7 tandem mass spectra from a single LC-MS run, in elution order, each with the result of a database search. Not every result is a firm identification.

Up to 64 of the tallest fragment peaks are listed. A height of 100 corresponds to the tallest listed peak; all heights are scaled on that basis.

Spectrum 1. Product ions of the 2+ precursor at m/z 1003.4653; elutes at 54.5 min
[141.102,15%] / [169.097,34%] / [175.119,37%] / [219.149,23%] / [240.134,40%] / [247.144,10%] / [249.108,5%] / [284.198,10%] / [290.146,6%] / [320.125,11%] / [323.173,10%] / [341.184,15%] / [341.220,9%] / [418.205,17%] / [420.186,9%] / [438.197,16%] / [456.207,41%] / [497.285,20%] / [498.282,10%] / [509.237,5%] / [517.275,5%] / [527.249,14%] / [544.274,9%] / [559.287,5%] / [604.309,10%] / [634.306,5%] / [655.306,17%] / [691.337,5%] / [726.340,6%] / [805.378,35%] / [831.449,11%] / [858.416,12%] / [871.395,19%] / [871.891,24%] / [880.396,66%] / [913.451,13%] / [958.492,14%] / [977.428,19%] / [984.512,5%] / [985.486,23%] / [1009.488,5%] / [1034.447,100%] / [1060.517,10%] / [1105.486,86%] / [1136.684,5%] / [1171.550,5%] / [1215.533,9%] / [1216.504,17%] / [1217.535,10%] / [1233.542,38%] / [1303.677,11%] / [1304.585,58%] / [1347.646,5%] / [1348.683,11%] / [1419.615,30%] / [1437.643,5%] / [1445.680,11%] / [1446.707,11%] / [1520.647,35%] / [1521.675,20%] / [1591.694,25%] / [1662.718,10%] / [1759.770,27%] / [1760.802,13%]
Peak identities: 175.119 y1 +R; 290.146 y2 +N[+0.9840]; 418.205 y3 +Q; 517.275 y4 +V; 604.309 y5 +S; 691.337 y6 +S; 805.378 y7 +N; 977.428 y9 +GD; 1034.447 y10 +G; 1105.486 y11 +A; 1233.542 y12 +Q; 1304.585 y13 +A; 1419.615 y14 +D; 1520.647 y15 +T; 1591.694 y16 +A; 1662.718 y17 +A; 1759.770 y18 +P; 880.396 y18 2+; 247.144 b2 +FV; 1215.533 y12-H2O; 1216.504 y12-NH3; 871.395 y18-H2O 2+; 871.891 y18-NH3 2+; 219.149 a2; 141.102 int(PA-CO); 169.097 int(PA); 240.134 int(PAA); 341.184 int(PAAT); 456.207 int(PAATD); 527.249 int(PAATDA)
Top candidate: FVPAATDAQAGGDNSSVQN[+0.9840]R
Confidence: 0.98
Modified residues: deamidation on N19
Monoisotopic mass: 2004.9137 Da
Error: +1.2 ppm
Organism: Mus musculus

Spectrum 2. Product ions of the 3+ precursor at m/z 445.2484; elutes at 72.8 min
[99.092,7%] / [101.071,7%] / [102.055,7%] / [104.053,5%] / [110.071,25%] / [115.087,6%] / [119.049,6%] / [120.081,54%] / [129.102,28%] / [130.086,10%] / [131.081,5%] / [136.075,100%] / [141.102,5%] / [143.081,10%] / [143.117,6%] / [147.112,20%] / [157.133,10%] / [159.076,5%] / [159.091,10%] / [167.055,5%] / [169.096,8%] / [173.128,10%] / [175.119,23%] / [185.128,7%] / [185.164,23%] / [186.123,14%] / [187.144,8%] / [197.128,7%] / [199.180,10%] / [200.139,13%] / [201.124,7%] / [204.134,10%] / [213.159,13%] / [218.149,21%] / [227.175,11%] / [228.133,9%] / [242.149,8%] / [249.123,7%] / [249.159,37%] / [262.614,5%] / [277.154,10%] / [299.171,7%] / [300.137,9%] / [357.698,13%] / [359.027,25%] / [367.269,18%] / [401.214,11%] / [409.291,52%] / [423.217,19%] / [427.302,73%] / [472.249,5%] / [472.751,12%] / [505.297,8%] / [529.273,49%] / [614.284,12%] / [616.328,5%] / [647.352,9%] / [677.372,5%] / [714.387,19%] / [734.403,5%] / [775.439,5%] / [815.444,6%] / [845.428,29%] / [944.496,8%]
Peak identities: 175.119 y1 +R; 401.214 y3 +PE; 472.249 y4 +A; 529.273 y5 +G; 714.387 y6 +K[+57.0215]; 357.698 y6 2+; 845.428 y7 +M; 423.217 y7 2+; 944.496 y8 +V; 472.751 y8 2+; 277.154 b2 +YL; 249.159 a2; 102.055 E immonium; 104.053 M immonium; 136.075 Y immonium
Top candidate: YLLVMK[+57.0215]GAPER
Confidence: 0.75

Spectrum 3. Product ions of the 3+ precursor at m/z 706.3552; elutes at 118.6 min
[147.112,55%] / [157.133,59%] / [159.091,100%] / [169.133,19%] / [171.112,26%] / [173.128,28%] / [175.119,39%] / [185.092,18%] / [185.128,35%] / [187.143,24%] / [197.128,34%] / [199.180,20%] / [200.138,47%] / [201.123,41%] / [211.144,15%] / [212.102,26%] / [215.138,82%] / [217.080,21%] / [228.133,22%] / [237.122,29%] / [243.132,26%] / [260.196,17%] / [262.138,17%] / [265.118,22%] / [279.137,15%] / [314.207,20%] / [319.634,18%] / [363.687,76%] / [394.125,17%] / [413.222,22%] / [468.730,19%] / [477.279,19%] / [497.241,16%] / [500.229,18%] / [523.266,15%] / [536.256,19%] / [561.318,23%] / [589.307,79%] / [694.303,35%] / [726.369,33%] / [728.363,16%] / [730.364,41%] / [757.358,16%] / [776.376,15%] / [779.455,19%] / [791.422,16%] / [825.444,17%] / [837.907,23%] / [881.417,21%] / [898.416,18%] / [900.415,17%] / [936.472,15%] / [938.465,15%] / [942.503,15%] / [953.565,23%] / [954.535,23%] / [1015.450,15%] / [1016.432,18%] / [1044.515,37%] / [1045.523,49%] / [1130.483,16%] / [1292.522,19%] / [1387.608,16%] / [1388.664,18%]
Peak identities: 500.229 y4; 837.907 y14 2+; 881.417 y15 2+ +S; 243.132 b2 +EI; 215.138 a2
Top candidate: EILSPVDIIDRN[+0.9840]NHHNMV
Confidence: 0.25
Not ruled out: EILSPVDIIDRNN[+0.9840]HHNMV, 0.25
Localization is not certain.

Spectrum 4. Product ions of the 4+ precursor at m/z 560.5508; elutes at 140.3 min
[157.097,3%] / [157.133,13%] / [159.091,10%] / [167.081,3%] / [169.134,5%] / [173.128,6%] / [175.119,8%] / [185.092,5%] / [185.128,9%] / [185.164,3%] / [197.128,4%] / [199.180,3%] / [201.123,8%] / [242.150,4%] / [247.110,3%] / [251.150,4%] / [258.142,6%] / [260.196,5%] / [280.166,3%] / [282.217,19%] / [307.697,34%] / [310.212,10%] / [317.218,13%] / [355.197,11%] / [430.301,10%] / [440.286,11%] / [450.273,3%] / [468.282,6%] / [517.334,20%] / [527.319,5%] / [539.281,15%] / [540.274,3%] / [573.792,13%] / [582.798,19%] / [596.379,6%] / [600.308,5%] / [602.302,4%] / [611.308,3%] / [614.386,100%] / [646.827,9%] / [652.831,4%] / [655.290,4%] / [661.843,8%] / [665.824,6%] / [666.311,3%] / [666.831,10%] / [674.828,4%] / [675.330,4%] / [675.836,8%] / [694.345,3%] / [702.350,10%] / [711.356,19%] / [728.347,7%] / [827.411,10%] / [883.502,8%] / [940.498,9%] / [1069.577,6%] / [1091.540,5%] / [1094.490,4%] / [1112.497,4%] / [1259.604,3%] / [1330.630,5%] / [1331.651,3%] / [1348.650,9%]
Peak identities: 540.274 y4; 611.308 y5 +A; 185.128 b2 +LA; 157.133 a2; 159.091 W immonium
Top candidate: LAC[+57.0215]WVSALLGWLTRAPHRM at M+1
Confidence: 0.30

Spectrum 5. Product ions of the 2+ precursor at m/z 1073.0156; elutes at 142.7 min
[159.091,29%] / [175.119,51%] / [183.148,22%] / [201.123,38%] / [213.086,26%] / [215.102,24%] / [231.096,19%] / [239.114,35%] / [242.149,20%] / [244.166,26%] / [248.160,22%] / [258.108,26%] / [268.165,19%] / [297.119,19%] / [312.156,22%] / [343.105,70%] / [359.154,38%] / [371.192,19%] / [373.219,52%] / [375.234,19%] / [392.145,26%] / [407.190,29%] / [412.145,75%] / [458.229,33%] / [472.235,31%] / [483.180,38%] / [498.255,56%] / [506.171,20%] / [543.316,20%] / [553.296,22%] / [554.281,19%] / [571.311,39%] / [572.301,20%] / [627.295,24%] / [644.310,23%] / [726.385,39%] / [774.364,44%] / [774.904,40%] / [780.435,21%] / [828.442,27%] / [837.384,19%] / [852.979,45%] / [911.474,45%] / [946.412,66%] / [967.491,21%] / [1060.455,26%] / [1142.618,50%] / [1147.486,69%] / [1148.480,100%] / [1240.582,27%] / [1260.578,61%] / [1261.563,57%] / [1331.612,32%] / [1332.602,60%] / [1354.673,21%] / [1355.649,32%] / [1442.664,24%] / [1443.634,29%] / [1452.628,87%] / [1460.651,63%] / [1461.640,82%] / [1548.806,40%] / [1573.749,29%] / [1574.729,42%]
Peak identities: 248.160 y2 +TK; 498.255 y4 +SY; 627.295 y5 +E; 774.364 y6 +F; 946.412 y8 +GD; 1148.480 y10 +SN[+0.9840]; 1261.563 y11 +I; 1332.602 y12 +A; 1461.640 y13 +E; 1574.729 y14 +I; 201.123 b2 +VT; 458.229 b4 +EQ; 571.311 b5 +L; 1443.634 y13-H2O; 312.156 b3-H2O; 553.296 b5-H2O; 554.281 b5-NH3; 543.316 a5; 359.154 int(TEQ); 371.192 int(EQL); 392.145 int(DFE)
Top candidate: VTEQLIEAISN[+0.9840]GDFESYTK
Confidence: 0.65
Not ruled out: VTEQLIEAISNGDFESYTK at M+1, 0.15
Organism: Mus musculus

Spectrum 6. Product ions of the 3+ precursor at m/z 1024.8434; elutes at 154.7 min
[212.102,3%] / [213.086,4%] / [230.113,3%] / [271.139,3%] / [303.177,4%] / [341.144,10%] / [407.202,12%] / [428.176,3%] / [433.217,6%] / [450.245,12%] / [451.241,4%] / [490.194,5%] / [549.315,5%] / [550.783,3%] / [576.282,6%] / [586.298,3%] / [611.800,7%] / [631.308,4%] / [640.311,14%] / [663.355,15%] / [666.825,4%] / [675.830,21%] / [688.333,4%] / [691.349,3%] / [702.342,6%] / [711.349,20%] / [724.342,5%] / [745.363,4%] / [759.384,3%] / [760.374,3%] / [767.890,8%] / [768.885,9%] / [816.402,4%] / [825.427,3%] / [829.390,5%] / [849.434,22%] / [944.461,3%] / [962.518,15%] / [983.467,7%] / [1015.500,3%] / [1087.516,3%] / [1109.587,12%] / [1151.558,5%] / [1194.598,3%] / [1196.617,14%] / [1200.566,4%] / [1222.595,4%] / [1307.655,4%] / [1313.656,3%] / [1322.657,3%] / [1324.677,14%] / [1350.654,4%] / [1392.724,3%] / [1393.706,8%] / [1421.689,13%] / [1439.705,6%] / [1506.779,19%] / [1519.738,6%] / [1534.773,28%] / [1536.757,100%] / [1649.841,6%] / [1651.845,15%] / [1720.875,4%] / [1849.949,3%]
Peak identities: 1393.706 y11; 1649.841 y13 +KQ; 825.427 y13 2+; 1720.875 y14 +A; 1222.595 b10; 1350.654 b11 +Q; 1421.689 b12 +A; 688.333 y11-H2O 2+; 1439.705 b24-H2O 2+; 1194.598 a10; 1322.657 a11
Top candidate: YLLQC[+57.0215]ETSLNQAKQILKNAEEEEYR at M+2
Confidence: 0.25

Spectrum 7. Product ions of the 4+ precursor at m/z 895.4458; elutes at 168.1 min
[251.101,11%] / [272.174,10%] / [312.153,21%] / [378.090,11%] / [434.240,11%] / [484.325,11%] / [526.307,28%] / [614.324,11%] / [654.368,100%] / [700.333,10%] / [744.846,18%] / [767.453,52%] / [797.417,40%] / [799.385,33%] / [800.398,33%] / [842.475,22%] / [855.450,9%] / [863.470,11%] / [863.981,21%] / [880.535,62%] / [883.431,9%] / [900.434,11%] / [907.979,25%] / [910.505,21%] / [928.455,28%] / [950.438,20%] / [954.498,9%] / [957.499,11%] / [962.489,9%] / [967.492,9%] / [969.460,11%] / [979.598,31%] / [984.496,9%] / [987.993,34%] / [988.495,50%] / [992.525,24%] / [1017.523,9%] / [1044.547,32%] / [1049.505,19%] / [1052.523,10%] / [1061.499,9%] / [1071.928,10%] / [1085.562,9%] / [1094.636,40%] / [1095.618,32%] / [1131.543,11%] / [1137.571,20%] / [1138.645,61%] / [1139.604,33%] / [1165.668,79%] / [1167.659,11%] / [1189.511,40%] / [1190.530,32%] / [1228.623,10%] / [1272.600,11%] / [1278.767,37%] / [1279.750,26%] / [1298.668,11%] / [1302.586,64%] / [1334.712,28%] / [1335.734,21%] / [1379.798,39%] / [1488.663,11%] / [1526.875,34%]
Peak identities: 526.307 y4; 654.368 y6 +GA; 767.453 y7 +L; 880.535 y8 +L; 979.598 y9 +V; 1094.636 y10 +D; 1165.668 y11 +A; 1278.767 y12 +L; 1379.798 y13 +T; 1526.875 y14 +F; 907.979 y17 2+ +GC[+57.0215]A; 987.993 y18 2+ +C[+57.0215]; 1044.547 y19 2+ +L; 1137.571 y20 2+ +W; 614.324 b5; 799.385 b7 +GQ; 900.434 b8 +T; 1189.511 b10 +C[+57.0215]E; 1302.586 b11 +L; 1488.663 b12 +W; 744.846 b12 2+; 883.431 b8-NH3; 378.090 int(C[+57.0215]GC[+57.0215]); 988.495 y18 2+ iso1
Top candidate: KLENEGQTC[+57.0215]ELWLC[+57.0215]GC[+57.0215]AFTLADVLLGATLHR at M+3
Confidence: 0.99
Modified residues: carbamidomethylation on C9, carbamidomethylation on C14 and carbamidomethylation on C16
Monoisotopic mass: 3574.7371 Da
Organism: Mus musculus

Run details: Organism(s): Mus musculus. Sample details: genotype: wild type. The digestion used trypsin. Precursors were fragmented using HCD; instrument: Q Exactive Plus.